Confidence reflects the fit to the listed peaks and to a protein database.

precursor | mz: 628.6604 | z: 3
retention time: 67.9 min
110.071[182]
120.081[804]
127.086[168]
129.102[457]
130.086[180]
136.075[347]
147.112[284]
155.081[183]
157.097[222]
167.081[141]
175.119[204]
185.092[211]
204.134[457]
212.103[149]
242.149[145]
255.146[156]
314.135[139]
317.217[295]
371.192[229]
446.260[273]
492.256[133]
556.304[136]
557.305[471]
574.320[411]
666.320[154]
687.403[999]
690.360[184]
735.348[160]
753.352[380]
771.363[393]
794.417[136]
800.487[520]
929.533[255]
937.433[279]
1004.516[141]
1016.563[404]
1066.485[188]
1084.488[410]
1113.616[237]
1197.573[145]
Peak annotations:
- 147.112: y1 +K
- 204.134: y2 +G
- 317.217: y3 +L
- 446.260: y4 +E
- 574.320: y5 +Q
- 687.403: y6 +L
- 800.487: y7 +I
- 929.533: y8 +E
- 1016.563: y9 +S
- 1113.616: y10 +P
- 557.305: y10++
- 155.081: b2 +GP
- 212.103: b3 +G
- 771.363: b10
- 1084.488: b13 +PSE
- 1197.573: b14 +I
- 129.102: y1-H2O
- 130.086: y1-NH3
- 556.304: y5-H2O
- 492.256: b7-H2O
- 666.320: b9-H2O
- 753.352: b10-H2O
- 937.433: b12-H2O
- 1066.485: b13-H2O
- 127.086: a2
- 157.097: internal-SP-CO
- 167.081: internal-SP-H2O
- 185.092: internal-SP
- 242.149: internal-LQ
- 314.135: internal-PSE
- 371.192: internal-LQE
Putative peptide: GPGAGGLSSSPSEILQELGK
Chance of being right: 0.99
Runners-up: none close
Calculated mass: 1882.9636 Da | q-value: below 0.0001 | Protein match: Glutaminase kidney isoform, mitochondrial (Gls, D3Z7P3) | Position in protein: 66-85 | Measured neutral mass: 1882.959 Da

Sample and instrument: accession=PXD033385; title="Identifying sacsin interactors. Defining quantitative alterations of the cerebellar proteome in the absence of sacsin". The study's record names Homo sapiens and Mus musculus. The sample: strain: C57BL/6; material: cerebellum; genotype: wild type; extract: whole tissue lysate (8 M urea); method: Orbitrap Exploris 480. Digestion was done with trypsin. Fragmented using HCD.